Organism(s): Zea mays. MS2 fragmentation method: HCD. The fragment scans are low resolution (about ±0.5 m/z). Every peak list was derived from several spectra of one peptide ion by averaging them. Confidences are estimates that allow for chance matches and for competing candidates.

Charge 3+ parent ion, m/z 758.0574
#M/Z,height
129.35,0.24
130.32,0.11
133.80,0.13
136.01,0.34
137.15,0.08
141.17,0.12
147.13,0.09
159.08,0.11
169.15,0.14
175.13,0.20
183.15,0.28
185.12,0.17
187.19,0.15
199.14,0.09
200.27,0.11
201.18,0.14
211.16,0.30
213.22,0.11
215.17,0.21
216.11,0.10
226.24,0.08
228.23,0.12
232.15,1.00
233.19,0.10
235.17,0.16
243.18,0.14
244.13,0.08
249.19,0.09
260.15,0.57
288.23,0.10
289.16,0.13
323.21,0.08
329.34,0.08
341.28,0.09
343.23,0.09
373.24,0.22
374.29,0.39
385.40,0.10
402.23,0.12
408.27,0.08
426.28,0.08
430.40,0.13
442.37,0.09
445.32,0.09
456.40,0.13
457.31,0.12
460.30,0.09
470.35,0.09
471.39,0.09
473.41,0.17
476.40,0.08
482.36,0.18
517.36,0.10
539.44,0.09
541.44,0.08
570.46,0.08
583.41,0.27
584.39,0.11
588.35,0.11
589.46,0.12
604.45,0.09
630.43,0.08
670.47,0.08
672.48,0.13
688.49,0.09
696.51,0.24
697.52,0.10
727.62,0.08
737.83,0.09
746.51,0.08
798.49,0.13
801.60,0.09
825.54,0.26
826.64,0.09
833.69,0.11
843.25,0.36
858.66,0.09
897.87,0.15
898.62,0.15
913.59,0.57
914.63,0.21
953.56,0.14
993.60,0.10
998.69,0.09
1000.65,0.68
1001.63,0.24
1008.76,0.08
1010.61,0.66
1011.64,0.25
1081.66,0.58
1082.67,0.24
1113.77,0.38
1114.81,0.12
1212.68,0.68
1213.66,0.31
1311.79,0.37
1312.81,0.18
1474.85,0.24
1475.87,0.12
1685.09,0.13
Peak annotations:
immonium Y: 136.01
y1: 175.13
y3 2+: 213.22
a2: 232.15
b2: 260.15
y2: 288.23
b3: 373.24
y3-NH3: 408.27
b4-H2O: 442.37
b4: 460.30
y4: 482.36
y10 2+: 541.44
b5-H2O: 570.46
y5: 583.41
y5 M+1: 584.39
b5: 588.35
y6: 696.51
y6 M+1: 697.52
y13 2+: 737.83
b7: 798.49
y7: 825.54
y7 M+1: 826.64
y15 2+: 843.25
y8: 953.56
y9: 1010.61
y9 M+1: 1011.64
y10: 1081.66
y10 M+1: 1082.67
y11: 1212.68
y11 M+1: 1213.66
y12: 1311.79
y12 M+1: 1312.81
y13: 1474.85
y13 M+1: 1475.87
y15: 1685.09
Peptide: C(+57.02)VLSQPLYVMAGQEITGHLR, probability 99%
Chemical formula: C99H162N28O29S2; Explained intensity: 48%; Residues whose order the peaks leave open: C1-V2, P6-L7